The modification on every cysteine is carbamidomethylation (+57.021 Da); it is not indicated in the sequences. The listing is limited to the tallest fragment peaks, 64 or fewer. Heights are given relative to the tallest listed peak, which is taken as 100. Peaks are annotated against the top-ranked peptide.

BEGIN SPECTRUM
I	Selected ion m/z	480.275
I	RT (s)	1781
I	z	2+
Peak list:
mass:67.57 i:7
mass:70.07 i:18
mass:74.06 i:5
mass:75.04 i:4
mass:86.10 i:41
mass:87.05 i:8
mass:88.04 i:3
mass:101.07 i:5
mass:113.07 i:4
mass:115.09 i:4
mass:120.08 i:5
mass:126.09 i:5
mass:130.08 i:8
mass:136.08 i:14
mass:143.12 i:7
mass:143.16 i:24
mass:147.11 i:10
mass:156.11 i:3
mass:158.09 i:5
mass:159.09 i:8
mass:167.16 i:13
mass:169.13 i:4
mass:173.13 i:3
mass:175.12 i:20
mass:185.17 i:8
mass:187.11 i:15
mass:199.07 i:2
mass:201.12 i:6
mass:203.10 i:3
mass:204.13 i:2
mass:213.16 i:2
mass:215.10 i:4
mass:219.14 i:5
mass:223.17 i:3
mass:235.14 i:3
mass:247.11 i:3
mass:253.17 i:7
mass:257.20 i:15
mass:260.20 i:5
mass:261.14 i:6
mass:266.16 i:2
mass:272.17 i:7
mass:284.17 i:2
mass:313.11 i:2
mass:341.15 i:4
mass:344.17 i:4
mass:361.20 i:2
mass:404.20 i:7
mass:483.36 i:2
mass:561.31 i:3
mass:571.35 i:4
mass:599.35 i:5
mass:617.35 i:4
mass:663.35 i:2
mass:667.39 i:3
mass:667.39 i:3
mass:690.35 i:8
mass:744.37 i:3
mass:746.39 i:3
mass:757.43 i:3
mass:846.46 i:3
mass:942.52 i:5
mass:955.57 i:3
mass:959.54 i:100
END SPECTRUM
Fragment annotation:
m/z 175.12: y(1)
m/z 361.20: y(2)
m/z 561.31: y(4)
m/z 690.35: y(5)
m/z 846.46: y(6)
m/z 599.35: b(5)
m/z 158.09: y(1)-NH3
m/z 344.17: y(2)-NH3
m/z 253.17: b(2)-NH3
m/z 571.35: a(5)
m/z 959.54: p
m/z 74.06: Imm-T
m/z 86.10: Imm-L/I
m/z 159.09: Imm-W
Best hit: IRETVWR
How sure: very strong, 99%
Also possible: none found
Modifications: none
Elemental formula: C43H70N14O11
Intensity explained: 43%
Bond coverage: 5 of 6
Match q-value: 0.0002
Source protein: Large ribosomal subunit protein bL32c (rpl32, Q6YXQ4)
Precursor neutral mass: 958.535 Da
Residues whose order the peaks leave open: T4-V5

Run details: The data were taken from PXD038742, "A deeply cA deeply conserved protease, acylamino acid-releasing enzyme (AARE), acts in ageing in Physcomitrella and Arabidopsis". Recorded for this sample: organism: Physcomitrella patens. The protease here was trypsin. Tandem mass spectra were obtained on Q Exactive.